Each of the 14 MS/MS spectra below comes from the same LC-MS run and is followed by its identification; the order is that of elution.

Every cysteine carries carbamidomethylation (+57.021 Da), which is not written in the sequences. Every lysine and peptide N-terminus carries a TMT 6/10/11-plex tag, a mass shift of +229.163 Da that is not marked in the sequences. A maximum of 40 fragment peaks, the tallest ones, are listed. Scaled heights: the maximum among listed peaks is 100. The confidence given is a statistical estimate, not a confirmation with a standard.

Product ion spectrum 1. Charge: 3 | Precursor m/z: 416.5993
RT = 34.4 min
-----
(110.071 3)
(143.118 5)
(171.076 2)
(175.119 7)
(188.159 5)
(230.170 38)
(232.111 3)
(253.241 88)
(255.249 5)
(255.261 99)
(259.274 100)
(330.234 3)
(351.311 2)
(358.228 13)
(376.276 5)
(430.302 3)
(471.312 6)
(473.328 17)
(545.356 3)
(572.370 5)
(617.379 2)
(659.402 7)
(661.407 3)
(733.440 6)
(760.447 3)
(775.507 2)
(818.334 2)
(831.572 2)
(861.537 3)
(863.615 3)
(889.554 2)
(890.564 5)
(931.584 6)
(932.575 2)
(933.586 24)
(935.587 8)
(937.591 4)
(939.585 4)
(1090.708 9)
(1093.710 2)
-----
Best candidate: QLTSGKR (high, 90%)
Interpreted peaks:
y1+	175.12
whole tag	230.17
a1+	330.23
b1+	358.23
b2+	471.31
b3+	572.37
b4+	659.40
y5-NH3+	760.45
y6+	890.56

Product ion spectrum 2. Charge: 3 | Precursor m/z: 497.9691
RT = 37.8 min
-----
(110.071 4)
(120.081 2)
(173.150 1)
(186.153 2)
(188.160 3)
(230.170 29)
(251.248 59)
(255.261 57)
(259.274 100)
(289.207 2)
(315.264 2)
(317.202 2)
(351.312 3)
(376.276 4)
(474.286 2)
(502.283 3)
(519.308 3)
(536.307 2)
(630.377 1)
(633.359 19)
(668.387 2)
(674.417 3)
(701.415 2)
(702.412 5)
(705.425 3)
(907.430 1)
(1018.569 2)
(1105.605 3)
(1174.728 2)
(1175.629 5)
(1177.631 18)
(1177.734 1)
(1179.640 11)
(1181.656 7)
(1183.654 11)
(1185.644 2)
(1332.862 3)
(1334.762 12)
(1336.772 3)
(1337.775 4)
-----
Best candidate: SGQKPCK (high, 90%)
Interpreted peaks:
whole tag	230.17
a1+	289.21
b1+	317.20
y1+	376.28
a3+	474.29
b3+	502.28
y2+	536.31
y3+	633.36

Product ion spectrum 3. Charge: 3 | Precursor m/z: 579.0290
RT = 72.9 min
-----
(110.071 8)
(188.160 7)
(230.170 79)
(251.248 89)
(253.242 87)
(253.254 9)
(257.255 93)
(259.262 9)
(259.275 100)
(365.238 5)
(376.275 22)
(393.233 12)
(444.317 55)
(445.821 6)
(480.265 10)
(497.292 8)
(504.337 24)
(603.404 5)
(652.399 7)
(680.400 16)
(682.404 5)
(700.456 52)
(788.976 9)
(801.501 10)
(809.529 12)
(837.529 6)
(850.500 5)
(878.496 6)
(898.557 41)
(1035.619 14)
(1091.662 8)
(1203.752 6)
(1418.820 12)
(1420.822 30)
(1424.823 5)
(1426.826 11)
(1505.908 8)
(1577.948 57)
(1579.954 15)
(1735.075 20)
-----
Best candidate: YSKPTPVQK (very high, 99%)
Interpreted peaks:
whole tag	230.17
a1+	365.24
y1+	376.28
b1+	393.23
b2+	480.27
y2+	504.34
y3+	603.40
b8++	680.40
y4+	700.46
y5+	801.50
a3+	809.53
b3+	837.53
y6+	898.56
b5+	1035.62
p+	1735.08

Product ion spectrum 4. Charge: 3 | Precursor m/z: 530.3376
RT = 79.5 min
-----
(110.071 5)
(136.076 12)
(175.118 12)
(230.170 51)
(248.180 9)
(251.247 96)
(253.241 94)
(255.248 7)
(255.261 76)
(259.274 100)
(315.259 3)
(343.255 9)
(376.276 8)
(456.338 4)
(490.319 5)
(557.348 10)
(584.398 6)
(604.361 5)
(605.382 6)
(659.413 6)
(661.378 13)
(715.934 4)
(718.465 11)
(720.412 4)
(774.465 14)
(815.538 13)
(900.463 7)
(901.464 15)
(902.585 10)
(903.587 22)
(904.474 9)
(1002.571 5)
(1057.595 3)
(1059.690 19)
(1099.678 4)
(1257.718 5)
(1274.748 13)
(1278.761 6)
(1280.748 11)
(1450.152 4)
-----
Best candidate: KLDIGNNK (high, 90%)
Interpreted peaks:
whole tag	230.17
y1+	376.28
y2+	490.32
y3+	604.36
y4+	661.38
y5+	774.47
b3+	815.54
y7+	1002.57
b6+	1099.68

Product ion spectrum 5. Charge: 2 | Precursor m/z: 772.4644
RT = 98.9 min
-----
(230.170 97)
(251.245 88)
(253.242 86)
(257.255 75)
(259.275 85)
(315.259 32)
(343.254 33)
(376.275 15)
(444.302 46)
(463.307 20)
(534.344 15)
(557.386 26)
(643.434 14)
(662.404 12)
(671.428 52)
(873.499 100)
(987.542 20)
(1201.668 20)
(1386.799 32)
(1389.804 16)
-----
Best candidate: ITLNPNQASK (very high, 99%)
Interpreted peaks:
whole tag	230.17
a1+	315.26
b1+	343.25
y1+	376.28
b2+	444.30
y2+	463.31
y3+	534.34
b3+	557.39
a4+	643.43
y4+	662.40
b4+	671.43
y6+	873.50
y7+	987.54
y9+	1201.67

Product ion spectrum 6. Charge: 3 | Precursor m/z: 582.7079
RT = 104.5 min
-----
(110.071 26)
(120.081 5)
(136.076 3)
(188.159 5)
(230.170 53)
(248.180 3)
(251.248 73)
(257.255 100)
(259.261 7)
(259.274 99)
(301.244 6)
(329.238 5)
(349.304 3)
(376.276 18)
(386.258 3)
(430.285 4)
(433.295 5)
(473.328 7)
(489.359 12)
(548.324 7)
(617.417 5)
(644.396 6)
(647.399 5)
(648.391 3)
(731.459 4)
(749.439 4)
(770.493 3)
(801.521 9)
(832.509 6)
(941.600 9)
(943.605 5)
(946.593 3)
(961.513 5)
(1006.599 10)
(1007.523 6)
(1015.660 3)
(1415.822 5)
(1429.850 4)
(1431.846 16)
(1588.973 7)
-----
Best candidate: VKDLTNQLK (high, 90%)
Interpreted peaks:
whole tag	230.17
a1+	301.24
b1+	329.24
y1+	376.28
y2+	489.36
y3+	617.42
y4+	731.46
b3+	801.52
y5+	832.51
b5+	1015.66

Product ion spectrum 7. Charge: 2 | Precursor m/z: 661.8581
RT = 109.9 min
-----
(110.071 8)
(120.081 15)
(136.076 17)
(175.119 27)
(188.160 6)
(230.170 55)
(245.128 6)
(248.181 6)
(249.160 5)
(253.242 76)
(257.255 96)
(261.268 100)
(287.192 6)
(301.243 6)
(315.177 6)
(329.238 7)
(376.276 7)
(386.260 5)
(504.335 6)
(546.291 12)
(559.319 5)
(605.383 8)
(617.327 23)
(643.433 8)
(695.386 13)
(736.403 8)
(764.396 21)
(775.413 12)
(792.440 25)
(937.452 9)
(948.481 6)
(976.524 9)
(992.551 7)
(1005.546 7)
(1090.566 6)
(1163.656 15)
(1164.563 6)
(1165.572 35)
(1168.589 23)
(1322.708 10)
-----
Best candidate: GVCAFPSISR (very high, 99%)
Interpreted peaks:
imm F	120.08
y1+	175.12
whole tag	230.17
b1+	287.19
b2+	386.26
b3+	546.29
y5+	559.32
b4+	617.33
a5+	736.40
b5+	764.40
y8+	937.45
b7+	948.48
p+	1322.71

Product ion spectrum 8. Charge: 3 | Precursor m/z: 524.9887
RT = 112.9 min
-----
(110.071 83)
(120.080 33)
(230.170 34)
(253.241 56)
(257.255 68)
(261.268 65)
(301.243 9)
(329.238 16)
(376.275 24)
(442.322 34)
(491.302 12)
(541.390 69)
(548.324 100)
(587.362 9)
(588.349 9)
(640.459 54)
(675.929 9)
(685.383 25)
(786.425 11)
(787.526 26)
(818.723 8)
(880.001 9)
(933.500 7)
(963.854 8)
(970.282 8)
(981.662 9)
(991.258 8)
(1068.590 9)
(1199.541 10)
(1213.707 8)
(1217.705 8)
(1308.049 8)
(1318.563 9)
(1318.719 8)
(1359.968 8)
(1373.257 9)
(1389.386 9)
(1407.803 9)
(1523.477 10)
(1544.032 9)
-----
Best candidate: VIVVFTHGDK (very high, 99%)
Interpreted peaks:
imm H	110.07
imm F	120.08
whole tag	230.17
a1+	301.24
b1+	329.24
y1+	376.28
b2+	442.32
y2+	491.30
b3+	541.39
y3+	548.32
b4+	640.46
y4+	685.38
y5+	786.43
b5+	787.53
y6+	933.50

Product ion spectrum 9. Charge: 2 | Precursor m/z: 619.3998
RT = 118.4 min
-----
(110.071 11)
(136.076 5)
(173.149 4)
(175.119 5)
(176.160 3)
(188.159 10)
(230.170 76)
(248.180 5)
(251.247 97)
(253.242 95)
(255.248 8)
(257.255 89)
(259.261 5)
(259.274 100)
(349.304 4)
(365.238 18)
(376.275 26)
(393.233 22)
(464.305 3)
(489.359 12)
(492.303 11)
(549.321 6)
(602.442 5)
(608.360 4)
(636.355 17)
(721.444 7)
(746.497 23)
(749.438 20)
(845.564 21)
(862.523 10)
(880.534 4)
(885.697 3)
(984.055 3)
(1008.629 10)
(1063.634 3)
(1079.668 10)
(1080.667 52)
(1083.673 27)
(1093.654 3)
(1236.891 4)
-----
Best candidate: YVGSLIK (very high, 98%)
Interpreted peaks:
imm Y	136.08
whole tag	230.17
a1+	365.24
y1+	376.28
b1+	393.23
a2+	464.31
y2+	489.36
b2+	492.30
b3+	549.32
y3+	602.44
a4+	608.36
b4+	636.36
a5+	721.44
y5+	746.50
b5+	749.44
y6+	845.56
b6+	862.52

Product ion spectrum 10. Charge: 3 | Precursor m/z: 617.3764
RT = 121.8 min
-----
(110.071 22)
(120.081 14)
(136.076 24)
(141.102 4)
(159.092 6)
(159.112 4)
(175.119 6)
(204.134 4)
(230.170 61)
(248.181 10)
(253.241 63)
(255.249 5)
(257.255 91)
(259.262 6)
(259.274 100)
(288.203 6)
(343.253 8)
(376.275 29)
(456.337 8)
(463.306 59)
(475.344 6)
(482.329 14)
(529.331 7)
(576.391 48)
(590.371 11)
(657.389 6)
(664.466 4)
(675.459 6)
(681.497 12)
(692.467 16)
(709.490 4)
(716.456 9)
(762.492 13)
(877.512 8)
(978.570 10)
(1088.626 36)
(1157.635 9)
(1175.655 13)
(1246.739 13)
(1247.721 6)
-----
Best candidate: RLPIYTDSVISK (very high, 99%)
Interpreted peaks:
imm Y	136.08
whole tag	230.17
y1+	376.28
y2+	463.31
b2-NH3+	482.33
y3+	576.39
y4+	675.46
a4+	681.50
b4-NH3+	692.47
b4+	709.49
y5+	762.49
y6+	877.51
y7+	978.57
b7+	1088.63
b8+	1175.66

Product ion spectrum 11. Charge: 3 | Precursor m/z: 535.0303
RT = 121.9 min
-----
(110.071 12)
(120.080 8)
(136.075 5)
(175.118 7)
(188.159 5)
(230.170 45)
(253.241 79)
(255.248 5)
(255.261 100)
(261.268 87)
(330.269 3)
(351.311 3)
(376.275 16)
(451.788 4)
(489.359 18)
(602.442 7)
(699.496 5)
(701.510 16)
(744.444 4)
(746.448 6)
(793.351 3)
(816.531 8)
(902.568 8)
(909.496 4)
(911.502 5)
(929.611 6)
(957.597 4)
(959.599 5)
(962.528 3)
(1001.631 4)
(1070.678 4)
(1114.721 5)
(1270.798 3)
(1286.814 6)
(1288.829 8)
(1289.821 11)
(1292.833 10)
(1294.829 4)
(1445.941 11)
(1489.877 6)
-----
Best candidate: SKIDVLLK (very high, 99%)
Interpreted peaks:
whole tag	230.17
y1+	376.28
b4++	451.79
y2+	489.36
y3+	602.44
y4+	701.51
y5+	816.53
b4+	902.57
b5+	1001.63
b6+	1114.72

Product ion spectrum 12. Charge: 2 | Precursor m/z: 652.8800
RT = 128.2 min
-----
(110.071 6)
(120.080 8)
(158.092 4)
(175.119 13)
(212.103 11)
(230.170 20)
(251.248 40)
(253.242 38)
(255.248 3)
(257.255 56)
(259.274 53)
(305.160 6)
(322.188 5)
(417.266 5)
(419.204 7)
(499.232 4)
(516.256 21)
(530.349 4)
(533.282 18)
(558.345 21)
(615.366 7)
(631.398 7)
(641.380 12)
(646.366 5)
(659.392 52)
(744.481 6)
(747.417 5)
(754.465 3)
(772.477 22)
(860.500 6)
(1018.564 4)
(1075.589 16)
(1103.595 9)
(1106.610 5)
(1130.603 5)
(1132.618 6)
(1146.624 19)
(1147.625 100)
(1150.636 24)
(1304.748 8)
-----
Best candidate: GGTLTIPNFR (very high, 99%)
Interpreted peaks:
imm F	120.08
y1-NH3+	158.09
y1+	175.12
whole tag	230.17
y2-NH3+	305.16
y2+	322.19
a3+	417.27
y3-NH3+	419.20
y4-NH3+	516.26
a4+	530.35
y4+	533.28
b4+	558.35
a5+	631.40
b5-H2O+	641.38
y5+	646.37
b5+	659.39
a6+	744.48
y6+	747.42
b6-H2O+	754.47
b6+	772.48
y7+	860.50
y9+	1018.56
p+	1304.75

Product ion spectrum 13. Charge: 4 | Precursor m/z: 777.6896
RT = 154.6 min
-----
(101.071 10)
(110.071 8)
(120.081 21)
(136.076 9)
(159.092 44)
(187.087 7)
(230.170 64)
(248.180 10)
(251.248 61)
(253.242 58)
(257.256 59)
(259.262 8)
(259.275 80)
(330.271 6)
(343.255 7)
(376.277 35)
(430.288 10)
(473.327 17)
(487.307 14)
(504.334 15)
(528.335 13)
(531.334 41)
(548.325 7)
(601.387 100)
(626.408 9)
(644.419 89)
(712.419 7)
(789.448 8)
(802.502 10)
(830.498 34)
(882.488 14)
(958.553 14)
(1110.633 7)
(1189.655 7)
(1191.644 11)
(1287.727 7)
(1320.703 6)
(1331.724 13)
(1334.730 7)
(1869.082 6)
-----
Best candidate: SITLWQTEQSNDKYLLQPQK (high, 90%)
Interpreted peaks:
imm Q	101.07
imm Y	136.08
imm W	159.09
whole tag	230.17
y1+	376.28
b2+	430.29
y2-NH3+	487.31
y2+	504.33
b3+	531.33
y3+	601.39
b4-H2O+	626.41
b4+	644.42
y4-NH3+	712.42
a5+	802.50
b5+	830.50
b6+	958.55

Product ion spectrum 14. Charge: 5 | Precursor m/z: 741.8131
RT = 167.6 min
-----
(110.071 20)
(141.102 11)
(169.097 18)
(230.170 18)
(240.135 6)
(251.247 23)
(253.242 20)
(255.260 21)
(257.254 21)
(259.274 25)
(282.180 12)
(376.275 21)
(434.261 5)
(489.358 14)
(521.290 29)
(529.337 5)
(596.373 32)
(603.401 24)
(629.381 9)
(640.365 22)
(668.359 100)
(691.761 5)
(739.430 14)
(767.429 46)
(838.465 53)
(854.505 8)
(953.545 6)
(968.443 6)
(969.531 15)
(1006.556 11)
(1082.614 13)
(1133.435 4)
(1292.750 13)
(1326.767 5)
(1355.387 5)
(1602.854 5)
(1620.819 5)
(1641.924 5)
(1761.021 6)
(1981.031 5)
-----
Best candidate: GFSFVAPALLDDNHEVKNPLLDNHNLK (very high, 99%)
Interpreted peaks:
imm H	110.07
internal AP-CO	141.10
internal AP	169.10
whole tag	230.17
internal APA	240.14
internal PAL	282.18
y1+	376.28
b2+	434.26
y2+	489.36
b3+	521.29
y3+	603.40
a4+	640.37
b4+	668.36
a5+	739.43
b5+	767.43
b6+	838.47
y5+	854.51
y6+	969.53
b8+	1006.56
y7+	1082.61
y9+	1292.75

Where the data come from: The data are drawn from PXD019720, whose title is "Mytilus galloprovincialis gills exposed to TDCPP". This one is from Mytilus galloprovincialis. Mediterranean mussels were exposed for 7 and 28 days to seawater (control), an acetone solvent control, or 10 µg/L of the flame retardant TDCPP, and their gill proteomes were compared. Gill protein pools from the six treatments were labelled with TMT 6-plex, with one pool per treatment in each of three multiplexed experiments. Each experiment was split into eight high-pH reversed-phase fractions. Proteolysis: trypsin. These spectra were measured on LTQ Orbitrap Elite.